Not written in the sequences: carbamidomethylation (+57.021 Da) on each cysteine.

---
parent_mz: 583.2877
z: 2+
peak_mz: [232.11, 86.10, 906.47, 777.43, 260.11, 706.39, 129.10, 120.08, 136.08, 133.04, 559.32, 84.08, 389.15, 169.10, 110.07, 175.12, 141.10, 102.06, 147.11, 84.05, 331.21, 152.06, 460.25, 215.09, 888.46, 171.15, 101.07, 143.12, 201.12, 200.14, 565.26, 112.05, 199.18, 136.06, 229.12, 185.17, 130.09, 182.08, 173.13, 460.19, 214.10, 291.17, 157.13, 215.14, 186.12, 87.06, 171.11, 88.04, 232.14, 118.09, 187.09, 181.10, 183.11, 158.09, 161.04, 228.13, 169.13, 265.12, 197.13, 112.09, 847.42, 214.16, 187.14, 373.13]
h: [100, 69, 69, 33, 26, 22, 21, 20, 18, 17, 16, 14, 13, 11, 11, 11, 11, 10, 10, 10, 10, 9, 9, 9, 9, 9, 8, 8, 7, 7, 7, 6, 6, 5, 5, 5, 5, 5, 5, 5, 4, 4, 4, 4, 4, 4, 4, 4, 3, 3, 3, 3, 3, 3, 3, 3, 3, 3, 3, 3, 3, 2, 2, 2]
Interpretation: CVEAFVEVGR
Confidence: high
Alternative assignments: none found
Formula: C50H80N14O16S
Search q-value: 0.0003
Protein match: 2-amino-3-ketobutyrate coenzyme A ligase, mitochondrial (Gcat, O88986)
Stretches of unproven order: C1-V2
Interpreted peaks: [(84.05, "immonium E-H2O"), (102.06, "immonium E"), (112.09, "immonium R-NH3"), (120.08, "immonium F"), (133.04, "a1"), (158.09, "y1-NH3"), (175.12, "y1"), (201.12, "internal VE-CO"), (229.12, "internal VE"), (232.11, "a2"), (232.14, "y2"), (260.11, "b2"), (331.21, "y3"), (389.15, "b3"), (460.19, "b4"), (460.25, "y4"), (559.32, "y5"), (706.39, "y6"), (777.43, "y7"), (888.46, "y8-H2O"), (906.47, "y8")]

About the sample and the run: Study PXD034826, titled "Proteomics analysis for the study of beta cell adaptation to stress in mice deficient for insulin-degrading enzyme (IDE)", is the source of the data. The sample was prepared from Mus musculus. Recorded for this sample: strain: NOD; material: pancreatic islets. Digestion enzyme: trypsin. MS instrument: timsTOF. Where isotope peaks gave a fragment's charge, it was converted to its singly charged m/z.